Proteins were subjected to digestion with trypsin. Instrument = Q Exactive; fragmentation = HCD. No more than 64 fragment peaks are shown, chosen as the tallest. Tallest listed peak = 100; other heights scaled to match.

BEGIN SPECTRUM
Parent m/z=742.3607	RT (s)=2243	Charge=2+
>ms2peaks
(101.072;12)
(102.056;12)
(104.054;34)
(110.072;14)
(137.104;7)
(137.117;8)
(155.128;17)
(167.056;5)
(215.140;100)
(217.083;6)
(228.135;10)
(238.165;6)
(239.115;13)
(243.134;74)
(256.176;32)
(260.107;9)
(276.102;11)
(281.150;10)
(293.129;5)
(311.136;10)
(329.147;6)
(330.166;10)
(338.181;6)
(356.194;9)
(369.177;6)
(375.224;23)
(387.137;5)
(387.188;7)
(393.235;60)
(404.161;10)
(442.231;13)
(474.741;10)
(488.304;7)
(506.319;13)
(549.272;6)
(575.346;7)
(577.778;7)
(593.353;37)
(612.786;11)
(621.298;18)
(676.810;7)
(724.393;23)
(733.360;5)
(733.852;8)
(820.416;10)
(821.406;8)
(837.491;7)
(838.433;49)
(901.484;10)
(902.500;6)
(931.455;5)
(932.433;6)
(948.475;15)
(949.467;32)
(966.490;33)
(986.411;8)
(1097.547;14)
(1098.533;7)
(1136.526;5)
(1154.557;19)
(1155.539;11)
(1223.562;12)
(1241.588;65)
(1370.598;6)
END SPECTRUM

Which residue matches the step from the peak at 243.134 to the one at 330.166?
Delta = 87.032; match: serine (S) (residue mass 87.032).

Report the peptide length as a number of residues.
Its length is 13 residues.

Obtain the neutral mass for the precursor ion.
Taking the proton mass 1.00728 off the m/z and then multiplying by 2 gives 1482.707 Da.

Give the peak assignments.
155.128 y1 | 256.176 y2 | 393.235 y3 | 506.319 y4 | 593.353 y5 | 724.393 y6 | 838.433 y7 | 966.490 y8 | 549.272 y9++ | 1154.557 y10 | 577.778 y10++ | 1241.588 y11 | 621.298 y11++ | 243.134 b2 | 330.166 b3 | 387.188 b4 | 137.117 y1-H2O | 238.165 y2-H2O | 375.224 y3-H2O | 488.304 y4-H2O | 575.346 y5-H2O | 821.406 y7-NH3 | 948.475 y8-H2O | 949.467 y8-NH3 | 474.741 y8-H2O++ | 612.786 y11-NH3++ | 676.810 y12-H2O++ | 369.177 b4-H2O | 215.140 a2 | 733.360 p-H2O++ | 733.852 p-NH3++ | 217.083 internal ES | 239.115 internal HT | 260.107 internal MQ | 276.102 internal SGM | 338.181 internal SIH | 404.161 internal SGMQ | 101.072 Q immonium | 102.056 E immonium | 104.054 M immonium | 110.072 H immonium

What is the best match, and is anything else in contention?
LESGMQNMSIHTK(+8.01) - firm, 99%

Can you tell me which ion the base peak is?
Ion: a2. m/z: 215.140. Corresponds to the first 2 residues (LE), charge 1+, minus CO.

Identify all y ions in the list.
y1, y2, y3, y4, y5, y6, y7, y8, y9, y10 and y11.